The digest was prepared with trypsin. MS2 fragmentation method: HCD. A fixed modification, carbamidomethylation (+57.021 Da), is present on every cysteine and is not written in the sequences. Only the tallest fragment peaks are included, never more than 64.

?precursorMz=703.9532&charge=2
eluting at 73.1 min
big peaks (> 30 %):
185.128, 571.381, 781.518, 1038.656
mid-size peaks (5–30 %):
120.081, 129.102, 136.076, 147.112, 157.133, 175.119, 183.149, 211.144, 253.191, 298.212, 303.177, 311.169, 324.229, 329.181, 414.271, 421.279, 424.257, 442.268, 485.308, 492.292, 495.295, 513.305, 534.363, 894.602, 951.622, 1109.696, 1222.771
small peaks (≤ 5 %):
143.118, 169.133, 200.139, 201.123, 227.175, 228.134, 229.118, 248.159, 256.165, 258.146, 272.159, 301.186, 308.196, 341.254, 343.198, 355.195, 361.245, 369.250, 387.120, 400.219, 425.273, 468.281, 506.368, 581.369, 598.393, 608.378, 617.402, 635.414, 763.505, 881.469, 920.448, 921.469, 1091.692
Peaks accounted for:
ion	m/z
y1-H2O	129.102
y1	147.112
a2	157.133
internal IP-CO	183.149
b2	185.128
internal IP	211.144
internal LL	227.175
y2	248.159
internal SGI	258.146
internal LAS	272.159
b3	298.212
internal PLP	308.196
internal IPL	324.229
internal LASG	329.181
a4	341.254
internal SGIP	355.195
y3	361.245
b4	369.250
internal IPLP	421.279
internal PLLT	425.273
a6	485.308
b6-H2O	495.295
b6	513.305
internal PLPLL	534.363
y5	571.381
b7-H2O	608.378
internal PLPLLT	635.414
y7-H2O	763.505
y7	781.518
y8	894.602
y9	951.622
y10	1038.656
y11-H2O	1091.692
y11	1109.696
y12	1222.771
Ranked matches: {"ALLASGIPLPLLTK": "confident"}
PTMs: none | Theoretical neutral mass: 1405.8908 Da | Bond coverage: 10 of 13 | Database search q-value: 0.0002